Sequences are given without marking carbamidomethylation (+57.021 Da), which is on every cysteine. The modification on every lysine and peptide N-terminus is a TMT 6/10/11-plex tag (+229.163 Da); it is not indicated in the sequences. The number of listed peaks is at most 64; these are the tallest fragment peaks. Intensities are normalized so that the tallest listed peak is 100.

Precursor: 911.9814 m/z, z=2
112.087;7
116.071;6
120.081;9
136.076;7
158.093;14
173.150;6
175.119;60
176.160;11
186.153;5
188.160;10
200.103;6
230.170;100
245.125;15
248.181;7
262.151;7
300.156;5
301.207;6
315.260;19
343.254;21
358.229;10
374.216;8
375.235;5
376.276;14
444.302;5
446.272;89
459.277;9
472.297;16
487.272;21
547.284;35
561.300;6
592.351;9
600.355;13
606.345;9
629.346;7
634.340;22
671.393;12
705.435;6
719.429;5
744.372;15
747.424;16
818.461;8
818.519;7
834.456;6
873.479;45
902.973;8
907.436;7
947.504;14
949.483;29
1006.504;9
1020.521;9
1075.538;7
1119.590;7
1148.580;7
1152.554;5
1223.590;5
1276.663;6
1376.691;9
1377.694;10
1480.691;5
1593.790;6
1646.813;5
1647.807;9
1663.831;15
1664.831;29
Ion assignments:
mz,ion
112.09,imm(R-NH3)
120.08,imm(F)
158.09,y1-NH3
175.12,y1
230.17,tag ion
315.26,a1
343.25,b1
444.30,a2
472.30,b2
547.28,y5
600.36,b3
671.39,b4
818.46,b5
902.97,precursor-H2O^2
947.50,b6
1152.55,y10
1223.59,y11
1276.66,b9
1480.69,y13
Suggested sequence: LEQAFELTDATAER [fairly confident, 90%]
Mods: only the fixed ones; Molecular formula: C76[13C]4H128N19[15N]O28; Error: +9.4 ppm; Share of listed intensity explained: 39%; Protein match: Aconitate hydratase B (Synpcc7942_0903, Q31PT6); Location: 579-592; Taxon: Synechococcus elongatus; Measured neutral mass: 1821.948 Da; Order not shown by the fragments: L7-D9, A10-E13

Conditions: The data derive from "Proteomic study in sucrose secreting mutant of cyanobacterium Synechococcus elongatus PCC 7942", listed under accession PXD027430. In terms of species, the sample is from Synechococcus elongatus PCC 7942 = FACHB-805. Sample conditions: strain: PCC 7942. Proteins were proteolysed with trypsin. Mass spectrometer used: Q Exactive HF.